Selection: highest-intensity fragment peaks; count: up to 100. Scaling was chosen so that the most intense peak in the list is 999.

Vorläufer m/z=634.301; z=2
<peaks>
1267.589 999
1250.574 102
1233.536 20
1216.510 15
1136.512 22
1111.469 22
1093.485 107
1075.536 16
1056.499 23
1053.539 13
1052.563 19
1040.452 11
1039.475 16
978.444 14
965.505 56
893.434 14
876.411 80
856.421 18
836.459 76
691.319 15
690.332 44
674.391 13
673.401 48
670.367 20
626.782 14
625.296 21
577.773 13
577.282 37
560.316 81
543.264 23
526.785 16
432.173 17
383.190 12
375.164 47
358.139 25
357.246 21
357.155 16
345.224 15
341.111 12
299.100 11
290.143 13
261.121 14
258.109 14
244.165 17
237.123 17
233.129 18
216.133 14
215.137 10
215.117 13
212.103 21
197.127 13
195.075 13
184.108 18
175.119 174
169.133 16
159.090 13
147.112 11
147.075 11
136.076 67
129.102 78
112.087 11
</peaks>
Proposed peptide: NPYWFNRDR
Est. probability: 98%
Lower-ranked matches: none
Mods: none
Molecular formula: C58H78N18O15
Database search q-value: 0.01
Protein: transketolase (LOC100837200, I1H1V5)
Protein positions: 129-137
Organism: Brachypodium distachyon
Neutral mass: 1266.587 Da
Residues whose order the peaks leave open: W4-R7
Explained peaks: 175.119 is y1 | 290.143 is y2 | 893.434 is y6 | 1056.499 is y7 | 577.282 is y8 2+ | 212.103 is b2 | 375.164 is b3 | 978.444 is b7 | 1093.485 is b8 | 543.264 is y4-NH3 | 690.332 is y5-NH3 | 876.411 is y6-NH3 | 1039.475 is y7-NH3 | 1136.512 is y8-NH3 | 195.075 is b2-NH3 | 357.155 is b3-H2O | 358.139 is b3-NH3 | 184.108 is a2 | 625.296 is p-H2O 2+ | 1267.589 is p | 112.087 is imm R-NH3 | 136.076 is imm Y | 159.090 is imm W

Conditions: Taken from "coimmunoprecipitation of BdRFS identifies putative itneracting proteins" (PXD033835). In terms of species, the sample is from Brachypodium distachyon. The sample: material: leaf; health: healthy; extract: co-immunoprecipitation eluate, in-gel trypsin digest. Protein cleavage by trypsin. Acquisition was done on Q Exactive HF. Multiply charged fragments may be listed at their singly charged m/z, since the data were charge-deconvoluted.